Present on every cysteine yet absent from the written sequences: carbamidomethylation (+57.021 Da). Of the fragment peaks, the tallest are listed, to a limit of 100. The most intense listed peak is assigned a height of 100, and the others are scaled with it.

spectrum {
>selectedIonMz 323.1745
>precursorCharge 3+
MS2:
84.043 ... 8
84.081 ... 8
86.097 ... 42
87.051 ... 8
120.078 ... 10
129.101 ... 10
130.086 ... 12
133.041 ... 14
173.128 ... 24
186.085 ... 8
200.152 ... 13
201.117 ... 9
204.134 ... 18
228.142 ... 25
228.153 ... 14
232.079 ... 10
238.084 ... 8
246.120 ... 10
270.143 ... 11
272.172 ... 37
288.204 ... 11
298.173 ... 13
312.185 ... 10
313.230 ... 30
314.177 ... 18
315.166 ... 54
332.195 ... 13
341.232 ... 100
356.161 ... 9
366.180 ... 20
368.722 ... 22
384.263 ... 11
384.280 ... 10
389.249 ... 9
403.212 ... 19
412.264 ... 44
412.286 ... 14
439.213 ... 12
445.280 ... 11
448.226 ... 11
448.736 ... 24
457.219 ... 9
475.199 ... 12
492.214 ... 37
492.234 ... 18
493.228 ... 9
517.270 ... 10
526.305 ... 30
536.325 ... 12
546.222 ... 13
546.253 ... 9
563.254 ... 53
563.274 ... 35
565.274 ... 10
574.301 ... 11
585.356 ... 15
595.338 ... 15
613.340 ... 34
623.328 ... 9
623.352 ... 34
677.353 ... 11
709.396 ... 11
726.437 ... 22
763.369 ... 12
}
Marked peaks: 389.249 -> y_3 +NKK, 536.325 -> y_4 +F, 623.352 -> y_5 +S, 312.185 -> y_5^2+, 368.722 -> y_6^2+ +I, 448.736 -> y_7^2+ +C, 232.079 -> b_2 +AC, 129.101 -> y_1-H2O, 130.086 -> y_1-NH3, 84.081 -> imm(K-NH3), 86.097 -> imm(L/I), 120.078 -> imm(F)
Call: ACISFNKK, 90%
PTMs: only the fixed ones; Formula: C42H70N12O12S; Theoretical neutral mass: 966.4957 Da; Intensity explained: 17%; Source protein: RNA polymerase-associated protein CTR9 homolog (CTR9, Q6PD62); Taxon: Homo sapiens; Measured neutral mass: 966.502 Da

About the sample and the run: Organism of origin: Homo sapiens. The proteins were cleaved with trypsin. What were the spectra measured on? TripleTOF 5600.